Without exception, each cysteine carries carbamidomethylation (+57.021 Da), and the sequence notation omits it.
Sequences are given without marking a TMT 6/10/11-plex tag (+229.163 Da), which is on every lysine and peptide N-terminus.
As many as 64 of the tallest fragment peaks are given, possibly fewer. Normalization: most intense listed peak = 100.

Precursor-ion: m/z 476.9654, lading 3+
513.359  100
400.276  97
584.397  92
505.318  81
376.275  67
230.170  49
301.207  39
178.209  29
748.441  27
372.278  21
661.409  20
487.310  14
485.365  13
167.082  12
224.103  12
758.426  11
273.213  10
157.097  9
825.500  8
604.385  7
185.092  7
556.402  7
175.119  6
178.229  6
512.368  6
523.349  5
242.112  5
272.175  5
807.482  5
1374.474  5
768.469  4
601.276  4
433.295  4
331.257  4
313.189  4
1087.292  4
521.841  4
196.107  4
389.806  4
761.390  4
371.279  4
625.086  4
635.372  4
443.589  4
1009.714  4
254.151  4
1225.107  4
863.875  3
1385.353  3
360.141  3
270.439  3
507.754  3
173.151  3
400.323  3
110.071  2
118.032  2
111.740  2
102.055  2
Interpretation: AVIAPSGVEK
Assignment confidence: confident, 99%
Theoretical neutral mass: 1427.8754 Da
Mass error: -0.7 ppm
Bonds covered: 9 of 9
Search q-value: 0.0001
Precursor neutral mass: 1427.874 Da
What each peak is:
| m/z | ion |
|---|---|
| 102.055 | immonium E |
| 157.097 | int(GV) |
| 167.082 | int(PS-H2O) |
| 185.092 | int(PS) |
| 224.103 | int(PSG-H2O) |
| 230.170 | cleaved tag |
| 242.112 | int(PSG) |
| 273.213 | a1+ |
| 301.207 | b1+ |
| 372.278 | a2+ |
| 376.275 | y1+ |
| 400.276 | b2+ |
| 485.365 | a3+ |
| 487.310 | y2-H2O+ |
| 505.318 | y2+ |
| 513.359 | b3+ |
| 556.402 | a4+ |
| 584.397 | b4+ |
| 604.385 | y3+ |
| 661.409 | y4+ |
| 748.441 | y5+ |
| 825.500 | b7+ |

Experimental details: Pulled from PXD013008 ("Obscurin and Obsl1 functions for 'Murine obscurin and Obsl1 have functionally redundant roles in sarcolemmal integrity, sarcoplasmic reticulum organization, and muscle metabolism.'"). organism=Mus musculus. Recorded for this sample: run type: fraction series; material: tibialis anterior muscle. For digestion, trypsin was used. Instrument: LTQ Orbitrap Elite, HCD.